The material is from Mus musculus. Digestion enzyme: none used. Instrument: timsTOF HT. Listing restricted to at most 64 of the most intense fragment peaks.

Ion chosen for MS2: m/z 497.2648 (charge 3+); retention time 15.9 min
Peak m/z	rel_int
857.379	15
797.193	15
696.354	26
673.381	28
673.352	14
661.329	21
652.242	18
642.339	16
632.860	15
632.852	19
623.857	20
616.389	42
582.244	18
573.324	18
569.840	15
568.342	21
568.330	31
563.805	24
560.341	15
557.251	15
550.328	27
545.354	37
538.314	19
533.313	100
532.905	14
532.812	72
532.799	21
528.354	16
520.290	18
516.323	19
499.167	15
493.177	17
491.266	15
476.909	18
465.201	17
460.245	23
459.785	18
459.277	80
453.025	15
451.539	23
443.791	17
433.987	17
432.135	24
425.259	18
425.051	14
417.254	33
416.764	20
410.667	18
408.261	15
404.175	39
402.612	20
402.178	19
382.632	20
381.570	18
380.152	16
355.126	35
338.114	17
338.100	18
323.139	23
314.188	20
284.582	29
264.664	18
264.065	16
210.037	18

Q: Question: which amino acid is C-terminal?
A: Arginine [R].

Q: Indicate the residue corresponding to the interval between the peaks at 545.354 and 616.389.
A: Here the gap is 71.035, a match for alanine (A) with its residue mass of 71.037.

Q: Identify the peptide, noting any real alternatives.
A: [Gln->pyro-Glu]-QNEAFSLTAKGKGR
ID confidence: high

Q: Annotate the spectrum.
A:
* 417.254 = y4
* 545.354 = y5 +K
* 616.389 = y6 +A
* 459.277 = y9^2+ +SLT
* 532.812 = y10^2+ +F
* 568.330 = y11^2+ +A
* 632.852 = y12^2+ +E
* 355.126 = b3 +[Gln->pyro-Glu]-QNE
* 264.664 = y5-NH3^2+
* 623.857 = y12-H2O^2+
* 338.100 = b3-NH3
* 857.379 = b8-NH3
* 491.266 = precursor-H2O^3+

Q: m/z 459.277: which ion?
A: At m/z 459.277: y9^2+, corresponding to the last 9 residues (SLTAKGKGR), charge 2+.